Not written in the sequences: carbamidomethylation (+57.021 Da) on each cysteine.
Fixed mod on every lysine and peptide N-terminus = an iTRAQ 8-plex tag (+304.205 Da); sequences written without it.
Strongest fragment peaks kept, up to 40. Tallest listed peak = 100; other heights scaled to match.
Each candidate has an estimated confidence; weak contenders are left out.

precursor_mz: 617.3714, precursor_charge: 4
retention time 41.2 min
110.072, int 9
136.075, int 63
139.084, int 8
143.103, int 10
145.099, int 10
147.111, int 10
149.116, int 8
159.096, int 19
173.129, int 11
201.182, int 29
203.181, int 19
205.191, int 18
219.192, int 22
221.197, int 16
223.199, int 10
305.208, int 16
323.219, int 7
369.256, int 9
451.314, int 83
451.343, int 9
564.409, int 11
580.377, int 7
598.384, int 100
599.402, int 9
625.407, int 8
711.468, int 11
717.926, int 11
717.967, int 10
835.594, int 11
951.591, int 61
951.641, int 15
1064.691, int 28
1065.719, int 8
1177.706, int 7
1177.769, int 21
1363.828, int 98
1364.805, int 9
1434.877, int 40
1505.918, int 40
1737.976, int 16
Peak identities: {"451.31": "y_1+ +K", "598.38": "y_2+ +F", "711.47": "y_3+ +I", "369.26": "b_1++ +K", "951.59": "b_3+ +VD", "1064.69": "b_4+ +I", "1177.77": "b_5+ +I", "1363.83": "b_7+ +AD", "1434.88": "b_8+ +A", "717.93": "b_8++", "1505.92": "b_9+ +A", "580.38": "b_5-H2O++", "1737.98": "b_11-H2O+", "136.08": "immonium Y"}
Shortlist:
#1 KVDIIADAAYSIFK [99%]
Modified residues: only the fixed ones
Chemical formula: C94[13C]21H188N25[15N]3O30
Precursor mass error: -3.9 ppm
Cleavages seen: 10 of 13
Protein match: Hydroxysteroid dehydrogenase-like protein 2 (HSDL2, A0ABI7WWQ2)
Observed mass: 2465.456 Da
Order not shown by the fragments: V2-D3, A6-D7, Y10-S11

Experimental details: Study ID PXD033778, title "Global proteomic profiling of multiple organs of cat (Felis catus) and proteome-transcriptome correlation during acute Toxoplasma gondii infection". The sample was taken from Felis catus. Recorded for this sample: time: 7 days post-infection. Proteins were subjected to digestion with trypsin. Instrument used: TripleTOF 5600.